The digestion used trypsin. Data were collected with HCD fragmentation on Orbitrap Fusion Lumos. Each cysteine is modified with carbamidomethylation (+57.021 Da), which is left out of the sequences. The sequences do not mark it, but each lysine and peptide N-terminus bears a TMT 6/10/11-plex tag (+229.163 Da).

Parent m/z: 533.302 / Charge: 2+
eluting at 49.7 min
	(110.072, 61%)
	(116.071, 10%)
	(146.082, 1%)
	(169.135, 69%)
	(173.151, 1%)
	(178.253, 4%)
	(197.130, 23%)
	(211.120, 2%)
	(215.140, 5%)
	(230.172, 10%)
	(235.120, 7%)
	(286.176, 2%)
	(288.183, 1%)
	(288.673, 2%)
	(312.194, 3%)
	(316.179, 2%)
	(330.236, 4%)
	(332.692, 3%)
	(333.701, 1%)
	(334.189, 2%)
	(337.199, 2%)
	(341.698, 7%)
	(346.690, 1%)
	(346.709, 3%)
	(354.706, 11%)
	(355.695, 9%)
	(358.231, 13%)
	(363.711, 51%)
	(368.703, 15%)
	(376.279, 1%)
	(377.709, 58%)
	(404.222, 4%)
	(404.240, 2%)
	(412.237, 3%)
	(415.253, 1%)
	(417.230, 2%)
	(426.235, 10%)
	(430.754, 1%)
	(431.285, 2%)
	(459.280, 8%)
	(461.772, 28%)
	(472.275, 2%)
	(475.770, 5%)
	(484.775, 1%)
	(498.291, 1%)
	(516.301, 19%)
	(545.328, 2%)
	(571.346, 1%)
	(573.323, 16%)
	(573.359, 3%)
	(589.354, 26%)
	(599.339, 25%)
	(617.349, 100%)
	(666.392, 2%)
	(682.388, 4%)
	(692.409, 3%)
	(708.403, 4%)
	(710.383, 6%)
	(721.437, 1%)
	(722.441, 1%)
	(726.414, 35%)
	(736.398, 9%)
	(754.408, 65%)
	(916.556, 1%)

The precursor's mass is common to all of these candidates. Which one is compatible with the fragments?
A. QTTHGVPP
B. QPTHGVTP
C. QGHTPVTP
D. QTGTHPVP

QTGTHPVP, choice D. Matched b and y ion counts: 7 for A, 3 for B, 4 for C and 11 for D.

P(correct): 99%
Assignments: {"110.072": "immonium H", "116.071": "y1", "197.130": "y2-H2O", "215.140": "y2", "230.172": "tag ion", "235.120": "int. HP", "312.194": "y3", "330.236": "a1", "334.189": "int. HPV", "358.231": "b1", "368.703": "b5-H2O++", "377.709": "b5++", "417.230": "b6-H2O++", "426.235": "b6++", "431.285": "a2", "459.280": "b2", "475.770": "b7++", "498.291": "b3-H2O", "516.301": "b3", "589.354": "a4", "599.339": "b4-H2O", "617.349": "b4", "726.414": "a5", "736.398": "b5-H2O", "754.408": "b5"}